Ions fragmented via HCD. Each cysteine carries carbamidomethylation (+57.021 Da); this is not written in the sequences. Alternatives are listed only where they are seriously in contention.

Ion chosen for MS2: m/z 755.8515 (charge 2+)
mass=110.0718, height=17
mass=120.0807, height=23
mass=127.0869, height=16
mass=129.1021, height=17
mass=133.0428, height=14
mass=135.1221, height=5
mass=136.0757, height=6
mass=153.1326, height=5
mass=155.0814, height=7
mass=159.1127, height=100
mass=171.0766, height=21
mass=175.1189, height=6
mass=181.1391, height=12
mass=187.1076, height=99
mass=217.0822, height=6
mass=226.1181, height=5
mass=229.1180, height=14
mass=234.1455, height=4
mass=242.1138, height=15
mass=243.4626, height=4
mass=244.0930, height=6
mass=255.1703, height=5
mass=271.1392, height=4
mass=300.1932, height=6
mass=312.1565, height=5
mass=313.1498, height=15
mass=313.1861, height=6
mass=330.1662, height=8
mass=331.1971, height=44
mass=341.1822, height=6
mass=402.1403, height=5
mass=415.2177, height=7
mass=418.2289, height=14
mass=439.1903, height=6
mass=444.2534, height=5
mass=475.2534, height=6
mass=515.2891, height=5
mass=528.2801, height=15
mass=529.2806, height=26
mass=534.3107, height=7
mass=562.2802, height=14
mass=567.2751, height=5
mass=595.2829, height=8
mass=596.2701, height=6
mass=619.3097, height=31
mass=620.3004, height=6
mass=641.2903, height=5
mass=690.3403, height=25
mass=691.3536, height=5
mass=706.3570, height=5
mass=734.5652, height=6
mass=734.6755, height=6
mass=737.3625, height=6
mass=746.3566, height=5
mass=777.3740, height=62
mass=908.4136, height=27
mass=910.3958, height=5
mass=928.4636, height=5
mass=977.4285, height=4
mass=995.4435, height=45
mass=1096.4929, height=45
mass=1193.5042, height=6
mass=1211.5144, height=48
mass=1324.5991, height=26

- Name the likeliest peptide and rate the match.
  SVLDTSMSAGSGSPSK
Certainty: probable, 90%
Next best: none

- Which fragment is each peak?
  m/z 234.1455: y2
m/z 331.1971: y3
m/z 418.2289: y4
m/z 475.2534: y5
m/z 562.2802: y6
m/z 619.3097: y7
m/z 690.3403: y8
m/z 777.3740: y9
m/z 908.4136: y10
m/z 995.4435: y11
m/z 1096.4929: y12
m/z 1211.5144: y13
m/z 1324.5991: y14
m/z 187.1076: b2
m/z 300.1932: b3
m/z 415.2177: b4
m/z 129.1021: y1-H2O
m/z 313.1861: y3-H2O
m/z 977.4285: y11-H2O
m/z 1193.5042: y13-H2O
m/z 159.1127: a2
m/z 217.0822: internal DT
m/z 229.1180: internal LD
m/z 242.1138: internal GSP
m/z 312.1565: internal LDT-H2O
m/z 330.1662: internal LDT

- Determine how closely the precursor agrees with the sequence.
  Using the theoretical m/z of 755.8563, one obtains an error of -6.4 ppm.